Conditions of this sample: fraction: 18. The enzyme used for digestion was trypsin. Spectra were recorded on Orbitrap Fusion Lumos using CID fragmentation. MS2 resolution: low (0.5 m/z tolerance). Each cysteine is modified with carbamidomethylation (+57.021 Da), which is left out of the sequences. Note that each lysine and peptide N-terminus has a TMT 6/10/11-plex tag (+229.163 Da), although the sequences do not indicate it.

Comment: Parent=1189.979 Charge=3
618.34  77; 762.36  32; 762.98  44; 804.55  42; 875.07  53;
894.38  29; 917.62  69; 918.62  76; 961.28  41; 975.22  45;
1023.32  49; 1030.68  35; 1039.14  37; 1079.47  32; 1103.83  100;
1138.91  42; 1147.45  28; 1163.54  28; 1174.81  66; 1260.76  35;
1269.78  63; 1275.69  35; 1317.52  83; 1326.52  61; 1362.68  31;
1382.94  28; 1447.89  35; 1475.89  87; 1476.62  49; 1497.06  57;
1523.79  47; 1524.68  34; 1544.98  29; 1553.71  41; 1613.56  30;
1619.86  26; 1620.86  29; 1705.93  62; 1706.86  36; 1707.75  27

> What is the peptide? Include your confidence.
{"ICDFENASKPQSIQESTGSIIEVLSK": "99%"}

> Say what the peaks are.
804.55 y(5)
917.62 y(6)
1030.68 y(7)
1174.81 y(9)
1275.69 y(10)
1619.86 y(13)
1023.32 y(17)^2
1475.89 y(23)^2
1613.56 y(25)^2
618.34 b(3)
894.38 b(5)
1079.47 b(7)
1523.79 b(9)
762.36 b(9)^2
1620.86 b(10)
875.07 b(11)^2
918.62 b(12)^2
975.22 b(13)^2
1039.14 b(14)^2
1103.83 b(15)^2
1147.45 b(16)^2
1269.78 b(19)^2
1326.52 b(20)^2
1382.94 b(21)^2
1497.06 b(23)^2
1553.71 b(24)^2
1260.76 b(19)-18^2
1524.68 b(9) M+1

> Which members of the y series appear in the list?
y5, y6, y7, y9, y10, y13, y17, y23 and y25.